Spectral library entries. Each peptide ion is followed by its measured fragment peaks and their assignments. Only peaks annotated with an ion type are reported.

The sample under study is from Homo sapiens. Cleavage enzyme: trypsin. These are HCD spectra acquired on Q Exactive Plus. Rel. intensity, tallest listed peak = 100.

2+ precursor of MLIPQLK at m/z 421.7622
[129.103, 27] <y1-H2O>,
[130.087, 11] <y1-NH3>,
[147.113, 16] <y1>,
[198.124, 7] <int. PQ-CO>,
[217.137, 100] <a2>,
[226.119, 49] <int. PQ>,
[245.132, 33] <b2>,
[260.197, 20] <y2>,
[339.203, 28] <int. IPQ>,
[370.246, 5] <y3-H2O>,
[371.229, 8] <y3-NH3>,
[388.256, 5] <y3>,
[452.289, 5] <int. LIPQ>,
[485.309, 77] <y4>,
[598.393, 19] <y5>
Probability: 99%